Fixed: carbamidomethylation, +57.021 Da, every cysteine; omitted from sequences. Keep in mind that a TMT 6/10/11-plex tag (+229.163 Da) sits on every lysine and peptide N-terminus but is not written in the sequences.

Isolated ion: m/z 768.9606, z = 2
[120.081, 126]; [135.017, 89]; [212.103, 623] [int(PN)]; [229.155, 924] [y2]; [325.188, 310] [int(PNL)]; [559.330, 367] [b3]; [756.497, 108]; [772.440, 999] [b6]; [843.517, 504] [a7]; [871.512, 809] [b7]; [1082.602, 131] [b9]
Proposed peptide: ITDVGGVPNLIPL (0.90)
PTMs: only the fixed ones
Chemical formula: C68[13C]4H122N15[15N]O20
Calculated monoisotopic mass: 1535.9126 Da
Intensity explained: 94%
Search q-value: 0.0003
Protein match: Ester hydrolase C11orf54 homolog (zgc:85789, Q6NWE0)
Species: Danio rerio
Precursor neutral mass: 1535.907 Da
Residues whose order the peaks leave open: I1-D3, V4-G6, P8-N9, P12-L13

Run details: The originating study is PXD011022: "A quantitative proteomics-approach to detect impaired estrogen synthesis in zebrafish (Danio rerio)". Sampled organism(s): Danio rerio. Conditions of this sample: material: liver; time: 21 days exposure. The digestion used trypsin. Instrument used: Q Exactive.